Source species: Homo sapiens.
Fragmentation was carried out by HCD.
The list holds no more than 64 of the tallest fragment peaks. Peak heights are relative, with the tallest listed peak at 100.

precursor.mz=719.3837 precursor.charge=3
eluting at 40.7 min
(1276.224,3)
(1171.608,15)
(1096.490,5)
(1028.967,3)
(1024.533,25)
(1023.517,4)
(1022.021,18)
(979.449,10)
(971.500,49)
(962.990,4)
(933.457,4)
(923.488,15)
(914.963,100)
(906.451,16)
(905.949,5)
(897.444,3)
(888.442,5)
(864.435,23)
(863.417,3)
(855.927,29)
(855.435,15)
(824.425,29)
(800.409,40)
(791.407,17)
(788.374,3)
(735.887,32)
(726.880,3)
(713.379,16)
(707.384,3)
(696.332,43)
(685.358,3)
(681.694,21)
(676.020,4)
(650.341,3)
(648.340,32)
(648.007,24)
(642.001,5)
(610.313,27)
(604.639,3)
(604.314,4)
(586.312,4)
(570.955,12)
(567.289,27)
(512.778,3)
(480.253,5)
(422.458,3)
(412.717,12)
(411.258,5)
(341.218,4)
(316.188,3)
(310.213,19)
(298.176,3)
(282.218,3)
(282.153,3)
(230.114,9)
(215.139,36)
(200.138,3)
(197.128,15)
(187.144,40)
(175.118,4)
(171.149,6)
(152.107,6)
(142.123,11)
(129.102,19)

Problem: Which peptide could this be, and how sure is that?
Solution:
1. LTITQEGNKFTVKESSAFR - almost certain

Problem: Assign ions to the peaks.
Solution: y1 at 175.118 | a2 at 187.144 | b2-H2O at 197.128 | b2 at 215.139 | int. TQ at 230.114 | int. TIT-H2O at 298.176 | b3-H2O at 310.213 | int. TIT at 316.188 | b4-H2O at 411.258 | y7^2+ at 412.717 | y4 at 480.253 | y9^2+ at 512.778 | y5 at 567.289 | y10^2+ at 586.312 | y16^3+ at 610.313 | y17^3+ at 648.007 | y17^3+ iso1 at 648.340 | y6 at 696.332 | y12^2+ at 707.384 | precursor-H2O^3+ at 713.379 | y13-H2O^2+ at 726.880 | y13^2+ at 735.887 | y14-H2O^2+ at 791.407 | y14^2+ at 800.409 | y7 at 824.425 | y15-H2O^2+ at 855.435 | y15-NH3^2+ at 855.927 | y15^2+ at 864.435 | y16-H2O^2+ at 905.949 | y8-NH3 at 906.451 | y16^2+ at 914.963 | y8 at 923.488 | y17-NH3^2+ at 962.990 | y17^2+ at 971.500 | y18^2+ at 1022.021 | y9 at 1024.533 | y10 at 1171.608